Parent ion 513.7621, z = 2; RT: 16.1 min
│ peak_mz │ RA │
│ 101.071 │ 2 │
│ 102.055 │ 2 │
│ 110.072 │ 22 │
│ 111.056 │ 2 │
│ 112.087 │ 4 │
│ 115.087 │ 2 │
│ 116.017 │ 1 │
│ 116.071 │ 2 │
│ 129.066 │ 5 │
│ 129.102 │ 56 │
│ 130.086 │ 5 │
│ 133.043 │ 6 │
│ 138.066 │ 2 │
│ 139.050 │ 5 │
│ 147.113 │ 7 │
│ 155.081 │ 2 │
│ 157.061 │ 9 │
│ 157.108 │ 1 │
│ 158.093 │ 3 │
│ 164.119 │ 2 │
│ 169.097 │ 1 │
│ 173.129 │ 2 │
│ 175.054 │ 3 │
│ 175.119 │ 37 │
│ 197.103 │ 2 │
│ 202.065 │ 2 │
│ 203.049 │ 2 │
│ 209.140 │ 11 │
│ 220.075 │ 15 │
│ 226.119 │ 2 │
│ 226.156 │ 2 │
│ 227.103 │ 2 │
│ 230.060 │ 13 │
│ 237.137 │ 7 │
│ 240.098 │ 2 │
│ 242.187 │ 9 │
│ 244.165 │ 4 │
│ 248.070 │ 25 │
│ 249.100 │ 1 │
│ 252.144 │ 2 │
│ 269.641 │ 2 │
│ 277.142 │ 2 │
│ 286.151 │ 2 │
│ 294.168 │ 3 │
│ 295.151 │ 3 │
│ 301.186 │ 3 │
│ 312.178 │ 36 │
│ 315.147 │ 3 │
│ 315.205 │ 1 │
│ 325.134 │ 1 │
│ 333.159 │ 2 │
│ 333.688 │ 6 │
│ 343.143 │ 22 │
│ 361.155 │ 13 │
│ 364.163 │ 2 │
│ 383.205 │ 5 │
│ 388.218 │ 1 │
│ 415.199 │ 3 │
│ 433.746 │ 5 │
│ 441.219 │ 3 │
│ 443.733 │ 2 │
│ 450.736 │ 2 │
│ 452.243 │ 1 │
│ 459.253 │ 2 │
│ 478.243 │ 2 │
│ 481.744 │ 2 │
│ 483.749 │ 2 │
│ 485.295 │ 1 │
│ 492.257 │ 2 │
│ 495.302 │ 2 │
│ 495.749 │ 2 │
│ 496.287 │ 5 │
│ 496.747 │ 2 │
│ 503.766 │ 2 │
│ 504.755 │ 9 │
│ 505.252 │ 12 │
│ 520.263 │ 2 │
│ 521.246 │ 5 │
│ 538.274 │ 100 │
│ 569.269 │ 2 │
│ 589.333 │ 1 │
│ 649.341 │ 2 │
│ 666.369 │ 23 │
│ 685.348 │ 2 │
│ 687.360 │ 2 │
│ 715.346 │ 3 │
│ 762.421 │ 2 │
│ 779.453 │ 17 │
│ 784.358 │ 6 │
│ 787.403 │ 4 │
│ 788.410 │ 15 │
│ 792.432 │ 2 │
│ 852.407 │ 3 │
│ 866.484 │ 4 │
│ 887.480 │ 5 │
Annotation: 102.06: imm. E; 110.07: imm. H; 112.09: imm. R-NH3; 133.04: a1; 157.11: y1-H2O; 158.09: y1-NH3; 175.12: y1; 220.08: a2; 226.16: KP internal; 227.10: PE internal; 230.06: b2-H2O; 242.19: LK internal; 248.07: b2; 269.64: y4²⁺; 294.17: y2-H2O; 295.15: y2-NH3; 312.18: y2; 333.16: a3; 333.69: y5²⁺; 343.14: b3-H2O; 361.16: b3; 364.16: PEH internal; 433.75: y7²⁺; 441.22: y3; 492.26: KPEH internal; 504.76: parent-H2O²⁺; 505.25: parent-NH3²⁺; 520.26: y4-H2O; 521.25: y4-NH3; 538.27: y4; 649.34: y5-NH3; 666.37: y5; 715.35: b6; 762.42: y6-NH3; 779.45: y6; 852.41: b7; 866.48: y7
Sequences that fit:
1. C[Carbamidomethyl]SLKPEHR (confidence 99%)
Mods: carbamidomethylation on C1
Elemental formula: C42H71N15O13S
Precursor error: +1.9 ppm
Share of listed intensity explained: 65%
Bond coverage: 7 of 7
From protein: SURP and G-patch domain-containing protein 2 (SUGP2, Q8IX01)
Protein positions: 371-378
Observed mass: 1025.510 Da

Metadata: This sample is of Homo sapiens origin. Sample conditions: material: cell line; strain: SKOV3IP1. The proteins underwent trypsin digestion. The fragmentation method was HCD.